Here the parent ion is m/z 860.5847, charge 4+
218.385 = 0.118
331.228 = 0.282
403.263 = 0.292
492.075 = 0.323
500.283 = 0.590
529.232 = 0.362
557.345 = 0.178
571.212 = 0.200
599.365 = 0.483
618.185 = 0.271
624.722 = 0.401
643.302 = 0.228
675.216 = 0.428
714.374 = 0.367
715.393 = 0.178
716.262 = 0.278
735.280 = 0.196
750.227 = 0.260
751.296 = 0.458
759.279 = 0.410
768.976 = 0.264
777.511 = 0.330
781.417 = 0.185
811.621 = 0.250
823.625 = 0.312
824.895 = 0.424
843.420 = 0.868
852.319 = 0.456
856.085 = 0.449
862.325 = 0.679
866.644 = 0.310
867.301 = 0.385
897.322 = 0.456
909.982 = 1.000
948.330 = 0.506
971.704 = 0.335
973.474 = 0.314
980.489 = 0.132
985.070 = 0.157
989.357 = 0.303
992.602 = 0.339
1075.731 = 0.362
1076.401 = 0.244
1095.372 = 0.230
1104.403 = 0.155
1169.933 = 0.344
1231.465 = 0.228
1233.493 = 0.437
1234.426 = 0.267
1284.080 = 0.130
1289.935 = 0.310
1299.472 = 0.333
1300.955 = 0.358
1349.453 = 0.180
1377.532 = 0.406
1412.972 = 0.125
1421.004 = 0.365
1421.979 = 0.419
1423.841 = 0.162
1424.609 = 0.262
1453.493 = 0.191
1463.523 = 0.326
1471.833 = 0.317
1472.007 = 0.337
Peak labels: 843.42 = y8; 500.28 = y5; 856.09 = p-H2O(4+); 714.37 = y7; 1289.94 = b21-H2O(2+); 1234.43 = b20(2+); 1349.45 = b11
Best hit: EDDEDKDEDEEDEEDKEEDEEEDVPGQAK
Certainty: toss-up
Observed mass: 3438.310 Da

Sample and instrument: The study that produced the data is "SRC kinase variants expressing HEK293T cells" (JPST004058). The sample material stems from Homo sapiens. The sample: strain: HEK293T; material: cell lysate; extract: TiO2 phosphopeptide enrichment. Protease used: trypsin.